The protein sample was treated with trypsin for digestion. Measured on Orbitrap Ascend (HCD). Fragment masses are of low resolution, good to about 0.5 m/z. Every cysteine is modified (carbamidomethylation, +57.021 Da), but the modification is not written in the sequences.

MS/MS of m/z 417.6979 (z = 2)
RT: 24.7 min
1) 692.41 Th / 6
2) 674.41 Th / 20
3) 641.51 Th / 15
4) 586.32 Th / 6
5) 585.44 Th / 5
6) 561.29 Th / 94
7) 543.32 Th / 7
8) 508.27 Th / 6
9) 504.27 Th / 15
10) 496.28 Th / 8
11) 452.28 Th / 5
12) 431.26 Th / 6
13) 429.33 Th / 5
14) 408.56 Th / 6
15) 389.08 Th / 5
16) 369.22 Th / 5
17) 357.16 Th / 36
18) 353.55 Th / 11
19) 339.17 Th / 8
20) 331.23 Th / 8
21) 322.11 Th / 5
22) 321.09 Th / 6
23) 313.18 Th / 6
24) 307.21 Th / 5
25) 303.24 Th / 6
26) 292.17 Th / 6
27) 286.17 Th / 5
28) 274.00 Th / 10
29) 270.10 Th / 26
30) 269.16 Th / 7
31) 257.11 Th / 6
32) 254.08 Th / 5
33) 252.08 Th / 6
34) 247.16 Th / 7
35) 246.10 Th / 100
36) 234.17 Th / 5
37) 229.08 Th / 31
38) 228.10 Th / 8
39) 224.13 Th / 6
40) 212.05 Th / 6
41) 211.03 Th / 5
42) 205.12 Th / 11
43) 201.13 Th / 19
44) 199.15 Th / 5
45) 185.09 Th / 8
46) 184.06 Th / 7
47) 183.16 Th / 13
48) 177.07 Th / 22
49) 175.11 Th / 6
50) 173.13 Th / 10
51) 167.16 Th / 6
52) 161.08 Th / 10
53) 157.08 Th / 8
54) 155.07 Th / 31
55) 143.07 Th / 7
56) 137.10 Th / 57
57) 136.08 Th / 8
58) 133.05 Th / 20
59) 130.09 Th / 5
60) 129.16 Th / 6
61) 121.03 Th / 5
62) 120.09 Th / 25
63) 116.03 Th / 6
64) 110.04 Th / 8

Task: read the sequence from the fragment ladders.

The precursor is at m/z 417.6979, its charge is 2+, and its neutral mass is 833.381 Da.

Beginning at water plus a proton (19.018), read the y ions from the C-terminus:
y 155.07: +136.05 = a gap, left open
y 270.10: +115.03 = D
y 357.16: +87.06 = S
y 504.27: +147.11 = F
y 561.29: +57.02 = G
y 674.41: +113.12 = L/I
Remaining mass between the last y ion and MH+: 159.98 = C(+57.02)

b series | from N-terminus | start H+ (1.007):
b2 274.00: +272.99 = possibly C(+57.02) + L/I, or S + W
b3 331.23: +57.23 = G

Combined: CLGFSD(136.05 Da). These steps give only the mass of each gap. Mass does not tell L from I, so L stands for either.

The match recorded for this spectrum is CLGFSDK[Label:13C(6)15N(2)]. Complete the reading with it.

136.05 = K[Label:13C(6)15N(2)] (calculated 136.109)
The whole peptide comes to 833.383 Da, against 833.381 measured.

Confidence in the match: confident
Interpreted peaks: 155.07 y1; 270.10 y2; 357.16 y3; 504.27 y4; 561.29 y5; 674.41 y6; 274.00 b2; 331.23 b3; 137.10 y1-H2O; 339.17 y3-H2O; 543.32 y5-H2O; 313.18 b3-H2O; 133.05 a1; 246.10 a2; 120.09 F immonium